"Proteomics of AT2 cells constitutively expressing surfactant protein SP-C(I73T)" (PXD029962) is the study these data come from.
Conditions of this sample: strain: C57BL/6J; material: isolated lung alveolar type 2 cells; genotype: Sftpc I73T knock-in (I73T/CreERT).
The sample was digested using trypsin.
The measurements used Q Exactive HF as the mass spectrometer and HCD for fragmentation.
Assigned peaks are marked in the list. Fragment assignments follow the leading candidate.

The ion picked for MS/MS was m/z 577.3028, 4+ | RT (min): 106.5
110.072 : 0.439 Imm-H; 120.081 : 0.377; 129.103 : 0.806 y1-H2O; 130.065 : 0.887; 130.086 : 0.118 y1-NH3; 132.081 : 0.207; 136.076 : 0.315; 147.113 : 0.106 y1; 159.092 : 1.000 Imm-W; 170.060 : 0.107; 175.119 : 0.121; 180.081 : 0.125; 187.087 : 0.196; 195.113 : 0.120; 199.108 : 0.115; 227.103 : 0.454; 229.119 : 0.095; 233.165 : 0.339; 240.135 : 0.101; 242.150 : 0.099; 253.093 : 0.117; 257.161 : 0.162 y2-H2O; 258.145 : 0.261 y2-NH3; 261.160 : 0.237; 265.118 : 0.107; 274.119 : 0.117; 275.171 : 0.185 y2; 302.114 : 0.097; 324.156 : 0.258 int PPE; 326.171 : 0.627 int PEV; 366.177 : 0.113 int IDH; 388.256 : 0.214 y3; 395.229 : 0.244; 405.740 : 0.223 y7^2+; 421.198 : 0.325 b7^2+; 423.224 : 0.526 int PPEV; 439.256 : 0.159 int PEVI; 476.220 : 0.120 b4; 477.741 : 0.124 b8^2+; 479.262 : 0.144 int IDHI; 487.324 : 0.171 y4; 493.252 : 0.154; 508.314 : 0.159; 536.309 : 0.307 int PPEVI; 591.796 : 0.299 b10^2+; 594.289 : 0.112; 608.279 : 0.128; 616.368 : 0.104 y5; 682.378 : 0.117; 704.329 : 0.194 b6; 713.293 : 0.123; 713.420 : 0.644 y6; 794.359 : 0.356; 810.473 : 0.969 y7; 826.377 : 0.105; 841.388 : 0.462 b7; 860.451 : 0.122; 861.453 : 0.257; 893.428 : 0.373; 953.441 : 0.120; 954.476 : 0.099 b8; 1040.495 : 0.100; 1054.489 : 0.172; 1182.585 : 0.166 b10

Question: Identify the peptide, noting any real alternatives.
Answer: KTMDIDHILDWQPPEVIQK
ID confidence: very strong, 99%

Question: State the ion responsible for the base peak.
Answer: Peak at m/z 159.092, assigned Imm-W: the immonium ion of tryptophan.

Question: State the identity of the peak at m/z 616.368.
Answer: The identity of the m/z 616.368 peak is y5: the last 5 residues (EVIQK), charge 1+.